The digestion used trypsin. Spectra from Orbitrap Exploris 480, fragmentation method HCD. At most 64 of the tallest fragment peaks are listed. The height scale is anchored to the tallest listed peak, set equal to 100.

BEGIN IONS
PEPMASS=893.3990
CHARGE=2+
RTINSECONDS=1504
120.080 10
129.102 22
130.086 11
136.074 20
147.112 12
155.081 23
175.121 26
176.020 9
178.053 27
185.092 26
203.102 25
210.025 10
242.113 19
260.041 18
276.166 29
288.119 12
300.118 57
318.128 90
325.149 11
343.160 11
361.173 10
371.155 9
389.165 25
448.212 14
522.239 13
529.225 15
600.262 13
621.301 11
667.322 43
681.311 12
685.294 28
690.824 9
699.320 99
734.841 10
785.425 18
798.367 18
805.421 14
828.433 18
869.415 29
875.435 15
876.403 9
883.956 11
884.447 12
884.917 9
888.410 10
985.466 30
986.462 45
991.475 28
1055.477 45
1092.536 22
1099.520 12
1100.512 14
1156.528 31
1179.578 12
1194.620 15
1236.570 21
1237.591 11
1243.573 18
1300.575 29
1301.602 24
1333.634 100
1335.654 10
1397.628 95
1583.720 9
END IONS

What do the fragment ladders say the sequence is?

Precursor m/z 893.3990, charge 2+, neutral mass 1784.783 Da.

y-ion ladder, read starting at the C-terminus, from H2O plus a proton (19.018):
y1 175.121: +156.103 = R
y 522.239: +347.118 = an open gap
y 685.294: +163.055 = Y
y 798.367: +113.073 = L/I
y 869.415: +71.048 = A
y 1055.477: +186.062 = a gap, perhaps W, or A + D, or E + G
y 1156.528: +101.051 = T
y 1243.573: +87.045 = S
y 1300.575: +57.002 = G
y 1397.628: +97.053 = P
Step from the final y ion to the whole peptide (MH+): 388.16 = an open gap

b-ion series, N-terminus onward, starting at 1.007 (a proton):
b2 203.102: +202.095 = a gap, perhaps A + M, or T + T
b3 318.128: +115.026 = D
b4 389.165: +71.037 = A

The steps fix [202.095 Da]DAPGST[186.062 Da]ALY[347.118 Da]R, where a mass stands for residues that they leave open. L stands for leucine or isoleucine, which have the same mass.

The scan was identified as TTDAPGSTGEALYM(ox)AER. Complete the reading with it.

TT accounts for the 202.095 gap (calc. 202.095).
GE accounts for the 186.062 gap (calc. 186.064).
M(ox)AE accounts for the 347.118 gap (calc. 347.115).
The peptide's calculated mass is 1784.789 Da.

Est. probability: 99%
Matched peaks:
ion	m/z
y1+	175.121
y4+	522.239
y5+	685.294
y6+	798.367
y7+	869.415
y9+	1055.477
y10+	1156.528
y11+	1243.573
y12+	1300.575
y13+	1397.628
y13++	699.320
y14++	734.841
b2+	203.102
b3+	318.128
b4+	389.165
y5-CH4SO+	621.301
y7-CH4SO+	805.421
y9-CH4SO+	991.475
y13-CH4SO+	1333.634
y13-CH4SO++	667.322
b2-H2O+	185.092
b3-H2O+	300.118
b4-H2O+	371.155
a4+	361.173
internal PG	155.081
internal PGS	242.113
internal TDA	288.119
internal PGST	343.160
internal PGSTGE	529.225
immonium Y	136.074